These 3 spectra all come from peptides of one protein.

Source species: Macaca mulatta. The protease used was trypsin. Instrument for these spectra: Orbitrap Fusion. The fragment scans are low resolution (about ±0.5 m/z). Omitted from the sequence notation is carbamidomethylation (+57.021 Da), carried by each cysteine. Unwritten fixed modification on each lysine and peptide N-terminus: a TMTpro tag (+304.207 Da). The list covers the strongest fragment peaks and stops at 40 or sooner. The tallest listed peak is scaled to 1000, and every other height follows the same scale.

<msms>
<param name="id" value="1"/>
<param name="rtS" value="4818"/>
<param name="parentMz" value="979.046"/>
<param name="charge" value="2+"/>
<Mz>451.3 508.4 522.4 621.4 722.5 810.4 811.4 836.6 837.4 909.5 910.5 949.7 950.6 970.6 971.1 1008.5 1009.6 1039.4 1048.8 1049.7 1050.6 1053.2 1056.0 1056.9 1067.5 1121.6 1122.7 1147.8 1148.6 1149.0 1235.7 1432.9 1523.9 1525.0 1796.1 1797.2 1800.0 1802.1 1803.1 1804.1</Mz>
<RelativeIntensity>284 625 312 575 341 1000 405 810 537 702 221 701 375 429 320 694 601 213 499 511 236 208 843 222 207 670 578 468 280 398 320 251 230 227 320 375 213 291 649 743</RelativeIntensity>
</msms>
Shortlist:
* ETCDVVINTLGK (confidence 99%)
Fragment matches: 451.3 y1 +K; 508.4 y2 +G; 621.4 y3 +L; 722.5 y4 +T; 836.6 y5 +N; 949.7 y6 +I; 1048.8 y7 +V; 1147.8 y8 +V; 1523.9 y11 +TCD; 810.4 b4; 909.5 b5 +V; 1008.5 b6 +V; 1121.6 b7 +I; 1235.7 b8 +N; 1432.9 b10-NH3; 811.4 b4+i; 837.4 y5+i; 910.5 b5+i; 950.6 y6+i; 1122.7 b7+i; 1525.0 y11+i

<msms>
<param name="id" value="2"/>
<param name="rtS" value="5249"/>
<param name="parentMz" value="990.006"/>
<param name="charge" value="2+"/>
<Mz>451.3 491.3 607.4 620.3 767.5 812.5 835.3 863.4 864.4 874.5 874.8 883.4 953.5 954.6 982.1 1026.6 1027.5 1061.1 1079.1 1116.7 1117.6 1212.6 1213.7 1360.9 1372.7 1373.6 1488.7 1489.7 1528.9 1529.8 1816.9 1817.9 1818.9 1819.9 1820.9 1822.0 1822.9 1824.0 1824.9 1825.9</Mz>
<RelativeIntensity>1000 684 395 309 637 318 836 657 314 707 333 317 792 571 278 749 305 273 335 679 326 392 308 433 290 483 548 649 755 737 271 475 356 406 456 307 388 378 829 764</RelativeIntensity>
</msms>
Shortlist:
* ADEGWYWCGVK (confidence 99%)
Fragment matches: 451.3 y1 +K; 607.4 y3 +GV; 767.5 y4 +C; 953.5 y5 +W; 1116.7 y6 +Y; 1488.7 y9 +EGW; 491.3 b2 +AD; 620.3 b3 +E; 863.4 b5 +GW; 1026.6 b6 +Y; 1212.6 b7 +W; 1372.7 b8 +C; 1528.9 b10 +GV; 864.4 b5+i; 954.6 y5+i; 1027.5 b6+i; 1117.6 y6+i; 1213.7 b7+i; 1529.8 b10+i

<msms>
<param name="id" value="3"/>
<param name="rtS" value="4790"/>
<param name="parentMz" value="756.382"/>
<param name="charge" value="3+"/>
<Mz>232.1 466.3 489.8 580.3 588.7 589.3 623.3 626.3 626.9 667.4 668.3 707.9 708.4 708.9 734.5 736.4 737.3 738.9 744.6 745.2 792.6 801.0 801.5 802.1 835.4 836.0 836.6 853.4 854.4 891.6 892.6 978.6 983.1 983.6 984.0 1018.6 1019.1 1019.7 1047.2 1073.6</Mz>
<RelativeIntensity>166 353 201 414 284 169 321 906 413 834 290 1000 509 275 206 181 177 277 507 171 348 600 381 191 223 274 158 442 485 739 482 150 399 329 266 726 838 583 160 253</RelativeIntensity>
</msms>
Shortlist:
* CITLVSSEGYVSSNYAGR (confidence 99%)
Fragment matches: 232.1 y2 +GR; 466.3 y4 +YA; 580.3 y5 +N; 667.4 y6 +S; 853.4 y8 +VS; 1073.6 y10 +GY; 792.6 b4; 891.6 b5 +V; 978.6 b6 +S; 626.3 b9^2 +SEG; 707.9 b10^2 +Y; 801.0 b12^2 +VS; 983.1 b15^2 +SNY; 1018.6 b16^2 +A; 1047.2 b17^2 +G; 736.4 y7-H2O; 835.4 y8-H2O or b13-H2O^2; 668.3 y6+i; 892.6 b5+i

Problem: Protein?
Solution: Polymeric immunoglobulin receptor (PIGR, F6WY82).

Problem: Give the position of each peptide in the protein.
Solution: CITLVSSEGYVSSNYAGR (64-81), ETCDVVINTLGK (277-288), ADEGWYWCGVK (537-547).

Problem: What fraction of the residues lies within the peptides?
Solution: 41 of 764 residues, which is 5%.